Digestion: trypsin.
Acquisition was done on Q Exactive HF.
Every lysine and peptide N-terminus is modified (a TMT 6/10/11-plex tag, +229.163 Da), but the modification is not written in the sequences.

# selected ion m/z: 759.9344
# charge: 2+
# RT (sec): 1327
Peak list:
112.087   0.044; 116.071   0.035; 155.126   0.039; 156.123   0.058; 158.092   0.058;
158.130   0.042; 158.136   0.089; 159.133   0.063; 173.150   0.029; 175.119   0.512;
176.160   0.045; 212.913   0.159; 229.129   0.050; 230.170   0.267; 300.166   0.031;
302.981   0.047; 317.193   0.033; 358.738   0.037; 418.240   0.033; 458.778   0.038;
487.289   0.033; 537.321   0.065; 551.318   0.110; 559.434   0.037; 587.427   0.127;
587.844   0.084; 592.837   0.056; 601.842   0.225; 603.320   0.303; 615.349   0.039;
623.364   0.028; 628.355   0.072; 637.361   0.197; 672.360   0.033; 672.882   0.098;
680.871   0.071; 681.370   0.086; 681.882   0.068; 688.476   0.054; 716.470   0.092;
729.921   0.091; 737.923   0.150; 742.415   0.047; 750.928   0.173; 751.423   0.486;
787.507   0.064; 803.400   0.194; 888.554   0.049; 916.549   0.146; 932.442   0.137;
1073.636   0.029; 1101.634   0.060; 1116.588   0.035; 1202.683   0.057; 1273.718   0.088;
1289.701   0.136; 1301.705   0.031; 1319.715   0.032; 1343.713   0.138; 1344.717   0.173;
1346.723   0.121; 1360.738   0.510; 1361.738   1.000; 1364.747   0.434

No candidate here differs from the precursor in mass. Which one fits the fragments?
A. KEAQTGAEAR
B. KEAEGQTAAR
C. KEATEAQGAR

The answer is B.

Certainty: 99%
Fragment assignments: 175.119 is y(1), 751.423 is precursor-NH3++, 603.320 is y(6), 230.170 is cleaved tag, 601.842 is b(7)++, 637.361 is b(8)++, 803.400 is y(8), 750.928 is precursor-H2O++, 916.549 is b(4), 932.442 is y(9), 587.427 is b(1), 551.318 is b(6)++, 672.882 is b(9)++, 716.470 is b(2), 1273.718 is b(8), 628.355 is b(8)-H2O++, 787.507 is b(3), 1101.634 is b(6), 158.092 is y(1)-NH3, 1202.683 is b(7), 592.837 is b(7)-H2O++, 688.476 is a(2), 229.129 is y(2)-NH3, 888.554 is a(4), 112.087 is imm R-NH3, 559.434 is a(1), 418.240 is y(4), 487.289 is b(5)++, 317.193 is y(3), 300.166 is y(3)-NH3, 1073.636 is a(6)